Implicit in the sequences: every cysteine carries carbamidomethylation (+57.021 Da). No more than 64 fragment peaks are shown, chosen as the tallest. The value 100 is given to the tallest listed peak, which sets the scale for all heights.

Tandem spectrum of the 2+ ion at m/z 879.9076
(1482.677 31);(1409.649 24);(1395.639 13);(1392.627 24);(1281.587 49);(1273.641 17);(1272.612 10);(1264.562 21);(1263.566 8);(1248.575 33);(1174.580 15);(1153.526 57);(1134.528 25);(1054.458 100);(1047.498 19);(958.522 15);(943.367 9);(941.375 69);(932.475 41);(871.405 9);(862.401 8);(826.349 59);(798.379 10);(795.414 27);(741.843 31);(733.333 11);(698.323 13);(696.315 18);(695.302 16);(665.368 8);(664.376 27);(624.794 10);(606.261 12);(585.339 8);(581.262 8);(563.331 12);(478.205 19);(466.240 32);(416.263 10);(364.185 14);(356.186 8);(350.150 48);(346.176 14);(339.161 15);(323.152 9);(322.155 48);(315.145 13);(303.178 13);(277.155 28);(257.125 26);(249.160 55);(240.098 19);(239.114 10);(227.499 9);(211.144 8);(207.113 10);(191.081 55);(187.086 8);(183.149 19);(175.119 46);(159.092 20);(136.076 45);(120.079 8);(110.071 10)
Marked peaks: [(175.119, "y1"), (303.178, "y2"), (416.263, "y3"), (563.331, "y4"), (664.376, "y5"), (795.414, "y6"), (932.475, "y7"), (1047.498, "y8"), (1134.528, "y9"), (1248.575, "y10"), (624.794, "y10^2"), (1395.639, "y11"), (698.323, "y11^2"), (1482.677, "y12"), (741.843, "y12^2"), (798.379, "y13^2"), (277.155, "b2"), (364.185, "b3"), (733.333, "y12-NH3^2"), (346.176, "b3-H2O"), (695.302, "b6-NH3"), (249.160, "a2"), (871.405, "precursor-NH3^2"), (110.071, "H immonium"), (120.079, "F immonium"), (136.076, "Y immonium")]
Assignment: YLSFNSDHMTFLQR [90%]
Modifications: none; Chemical formula: C79H115N21O23S; Share of listed intensity explained: 38%; Organism: Bos taurus; Precursor neutral mass: 1757.801 Da; Residues the ladder does not order: none
Probably co-isolated: YWQQVIDMNDYQR (2+), giving b2 350.150, y3 466.240, b3 478.205, y6 826.349, y7 941.375, y8 1054.458, y9 1153.526, y10 1281.587, y11 1409.649

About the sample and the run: Material from Bos taurus was analysed. Experimental condition: strain: Holstein; material: rumen epithelium. Digestion of the proteins employed trypsin. MS instrument: Q Exactive HF | fragmentation: HCD.